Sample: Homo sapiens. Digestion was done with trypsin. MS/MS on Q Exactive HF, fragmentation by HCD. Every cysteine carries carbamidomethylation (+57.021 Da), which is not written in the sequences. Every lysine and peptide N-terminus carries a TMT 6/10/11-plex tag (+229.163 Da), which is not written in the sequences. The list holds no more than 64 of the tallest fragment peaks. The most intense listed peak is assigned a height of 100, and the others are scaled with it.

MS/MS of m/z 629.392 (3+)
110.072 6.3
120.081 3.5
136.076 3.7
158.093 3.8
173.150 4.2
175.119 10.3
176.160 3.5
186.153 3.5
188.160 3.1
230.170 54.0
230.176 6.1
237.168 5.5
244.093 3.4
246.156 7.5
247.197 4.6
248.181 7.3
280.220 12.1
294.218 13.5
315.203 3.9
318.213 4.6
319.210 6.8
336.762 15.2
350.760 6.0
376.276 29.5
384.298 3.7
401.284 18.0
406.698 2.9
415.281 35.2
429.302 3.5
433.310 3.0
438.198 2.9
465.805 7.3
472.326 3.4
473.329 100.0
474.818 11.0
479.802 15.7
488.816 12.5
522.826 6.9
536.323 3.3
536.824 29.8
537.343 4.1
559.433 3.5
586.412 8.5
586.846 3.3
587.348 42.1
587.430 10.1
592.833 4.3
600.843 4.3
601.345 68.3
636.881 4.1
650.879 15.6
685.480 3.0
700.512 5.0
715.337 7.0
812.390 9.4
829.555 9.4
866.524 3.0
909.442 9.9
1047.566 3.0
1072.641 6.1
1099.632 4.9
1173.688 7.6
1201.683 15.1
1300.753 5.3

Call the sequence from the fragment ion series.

The precursor, m/z 629.392 with charge state 3+, has neutral mass 1885.154 Da.

y series, C-terminal residue first, counted from water plus a proton (19.018):
y1 376.276: +357.258 = K(+229.16)
y2 473.329: +97.053 = P
y3 586.412: +113.083 = L/I
y4 685.480: +99.068 = V
Going from the last y ion to the whole peptide (MH+): 1200.68 = an unresolved gap

Take a proton (1.007) as the start and read the b series from the N-terminus:
b1 587.430: +586.423 = K(+229.16) with the terminal +229.16
b2 700.512: +113.082 = L/I
b3 829.555: +129.043 = E
b5 1072.641: +243.086 = a gap that could be D + Q, or E + N, or G + W
b6 1201.683: +129.042 = E
b7 1300.753: +99.070 = V
Last b ion to whole peptide (MH+, less water): 567.40 = an unresolved gap

Reading, N- to C-terminus: KLE<gap 243.086>EVLPK (unresolved stretches are given as masses). I and L are not distinguished.

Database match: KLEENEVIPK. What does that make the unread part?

243.086 Da is EN, whose residues add up to 243.086.
The peptide's calculated mass is 1885.149 Da.

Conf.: high, 99%
Ions assigned: 230.17 [intact tag], 237.17 [y2++], 244.09 [int EN], 294.22 [b1++], 350.76 [b2++], 376.28 [y1], 415.28 [b3++], 473.33 [y2], 479.80 [b4++], 536.82 [b5++], 559.43 [a1], 586.41 [y3], 587.43 [b1], 592.83 [b6-NH3++], 601.35 [b6++], 650.88 [b7++], 685.48 [y4], 700.51 [b2], 829.56 [b3], 1072.64 [b5], 1173.69 [a6], 1201.68 [b6], 1300.75 [b7]